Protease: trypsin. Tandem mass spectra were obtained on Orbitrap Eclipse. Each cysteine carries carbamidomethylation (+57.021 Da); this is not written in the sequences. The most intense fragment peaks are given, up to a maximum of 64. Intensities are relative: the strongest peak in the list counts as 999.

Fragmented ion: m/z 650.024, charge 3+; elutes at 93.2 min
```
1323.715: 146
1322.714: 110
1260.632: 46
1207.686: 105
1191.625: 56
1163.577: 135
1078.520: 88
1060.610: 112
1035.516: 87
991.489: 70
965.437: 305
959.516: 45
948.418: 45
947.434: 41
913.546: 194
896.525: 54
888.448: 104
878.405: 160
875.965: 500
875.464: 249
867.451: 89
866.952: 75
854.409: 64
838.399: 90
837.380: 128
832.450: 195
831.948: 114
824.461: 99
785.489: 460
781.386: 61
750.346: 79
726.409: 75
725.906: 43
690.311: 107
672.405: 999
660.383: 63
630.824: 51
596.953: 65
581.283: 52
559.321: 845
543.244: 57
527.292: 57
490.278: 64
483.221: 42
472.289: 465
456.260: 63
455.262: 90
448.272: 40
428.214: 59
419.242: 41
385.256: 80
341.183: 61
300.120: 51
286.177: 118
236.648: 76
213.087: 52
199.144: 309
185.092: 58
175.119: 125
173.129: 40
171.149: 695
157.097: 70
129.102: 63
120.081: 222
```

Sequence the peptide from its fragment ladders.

The neutral mass of the precursor (m/z 650.024, 3+) is 1947.050 Da.

We read the y series from the C-terminus, starting from water plus a proton (19.018):
y1 175.119: +156.101 = R
y? 472.289: +297.170 = an open gap
y? 559.321: +87.032 = S
y? 672.405: +113.084 = L/I
y? 785.489: +113.084 = L/I
y? 913.546: +128.057 = Q
y? 1060.610: +147.064 = F
y? 1207.686: +147.076 = F
y? 1322.714: +115.028 = D
End of the y ladder to MH+: 625.34 = an open gap

The b-ion series, read from the N-terminus, with a start of 1.007 (one proton):
b2 199.144: +198.137 = a mass that would fit V + V
b3 286.177: +87.033 = S
b? 888.448: +602.271 = an open gap
b? 1035.516: +147.068 = F
b? 1163.577: +128.061 = Q

The complement of y 1322.714 lies 340.17 from b 286.177: an open gap

These singly charged ions give only part of the sequence: {198.137}S{340.17}DFFQLLS{297.170}R. L is written for L/I.

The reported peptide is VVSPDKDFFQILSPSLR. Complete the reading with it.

VV accounts for the 198.137 gap (calc. 198.137).
PDK accounts for the 340.17 gap (calc. 340.175).
PSL accounts for the 297.170 gap (calc. 297.169).
Whole peptide: calculated 1947.047 Da, measured 1947.050.

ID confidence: 0.99
Matched peaks: 120.081 F immonium, 157.097 int(SP-CO), 171.149 a2, 175.119 y1, 185.092 int(SP), 199.144 b2, 213.087 int(PD), 236.648 y4²⁺, 286.177 b3, 300.120 int(SPD), 341.183 int(PDK), 428.214 int(SPDK), 448.272 y8-H2O²⁺, 455.262 y4-NH3, 472.289 y4, 559.321 y5, 672.405 y6, 725.906 y12²⁺, 726.409 y12²⁺ isotope, 750.346 int(PDKDFF), 785.489 y7, 831.948 y14²⁺, 832.450 y14²⁺ isotope, 866.952 y15-NH3²⁺, 867.451 y15-NH3²⁺ isotope, 875.464 y15²⁺, 875.965 y15²⁺ isotope, 888.448 b8, 896.525 y8-NH3, 913.546 y8, 1035.516 b9, 1060.610 y9, 1163.577 b10, 1207.686 y10, 1322.714 y11, 1323.715 y11 isotope